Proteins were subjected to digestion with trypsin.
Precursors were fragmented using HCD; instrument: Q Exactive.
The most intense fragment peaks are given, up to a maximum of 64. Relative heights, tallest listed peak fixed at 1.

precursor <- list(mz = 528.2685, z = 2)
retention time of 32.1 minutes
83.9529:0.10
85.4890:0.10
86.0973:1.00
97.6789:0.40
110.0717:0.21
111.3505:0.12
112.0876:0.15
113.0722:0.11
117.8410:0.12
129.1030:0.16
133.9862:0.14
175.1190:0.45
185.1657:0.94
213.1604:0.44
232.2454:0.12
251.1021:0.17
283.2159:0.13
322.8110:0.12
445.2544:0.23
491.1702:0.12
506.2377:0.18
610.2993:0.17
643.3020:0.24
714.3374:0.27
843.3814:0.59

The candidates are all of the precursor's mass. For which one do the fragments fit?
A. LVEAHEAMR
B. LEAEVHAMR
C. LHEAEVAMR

Option: A; peptide: LVEAHEAMR.

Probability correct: 0.99
Peak annotations:
86.0973  imm. L/I
185.1657  a(2)
843.3814  y(7)
175.1190  y(1)
213.1604  b(2)
714.3374  y(6)
643.3020  y(5)
110.0717  imm. H
506.2377  y(4)
112.0876  imm. R-NH3